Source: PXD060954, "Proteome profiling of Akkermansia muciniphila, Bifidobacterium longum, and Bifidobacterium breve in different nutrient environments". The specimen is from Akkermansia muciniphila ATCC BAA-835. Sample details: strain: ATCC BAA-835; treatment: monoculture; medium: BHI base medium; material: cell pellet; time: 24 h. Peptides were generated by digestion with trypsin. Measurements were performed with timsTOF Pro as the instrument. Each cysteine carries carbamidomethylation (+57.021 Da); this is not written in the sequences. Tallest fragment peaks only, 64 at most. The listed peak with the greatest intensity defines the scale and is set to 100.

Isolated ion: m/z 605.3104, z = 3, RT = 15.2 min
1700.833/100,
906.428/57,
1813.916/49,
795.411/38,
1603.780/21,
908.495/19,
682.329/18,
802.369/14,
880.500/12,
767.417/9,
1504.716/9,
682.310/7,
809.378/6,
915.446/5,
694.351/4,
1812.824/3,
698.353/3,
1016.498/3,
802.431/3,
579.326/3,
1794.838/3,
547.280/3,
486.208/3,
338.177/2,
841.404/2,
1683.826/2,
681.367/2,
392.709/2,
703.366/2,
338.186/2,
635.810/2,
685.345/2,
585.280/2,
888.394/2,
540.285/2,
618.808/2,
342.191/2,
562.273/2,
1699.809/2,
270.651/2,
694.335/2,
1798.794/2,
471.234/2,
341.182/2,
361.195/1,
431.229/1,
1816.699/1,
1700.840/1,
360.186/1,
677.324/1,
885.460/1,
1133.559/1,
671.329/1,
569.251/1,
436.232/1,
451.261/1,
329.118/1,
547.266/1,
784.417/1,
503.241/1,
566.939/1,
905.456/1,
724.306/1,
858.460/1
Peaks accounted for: 338.186 is y2 | 431.229 is internal PVYA | 436.232 is internal AHNI | 451.261 is y3 | 471.234 is internal VYAH | 486.208 is internal YAHN | 569.251 is internal PDDQI | 579.326 is y4 | 635.810 is y10^2 | 671.329 is y11^2 | 677.324 is y5-NH3 | 681.367 is b6 | 682.329 is b12^2 | 694.351 is y5 | 767.417 is a7 | 795.411 is b7 | 809.378 is y6 | 880.500 is a8 | 906.428 is y7 | 908.495 is b8 | 1133.559 is y9 | 1504.716 is y12 | 1603.780 is y13 | 1683.826 is y14-NH3 | 1700.840 is y14 | 1813.916 is precursor
Proposed peptide: IPVYAHNIPDDQIYR (confident)
Theoretical neutral mass: 1812.9159 Da
Backbone bonds with an ion: 13 of 14
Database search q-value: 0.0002
Taxon: Akkermansia muciniphila
Measured neutral mass: 1812.909 Da
Order not shown by the fragments: Y14-R15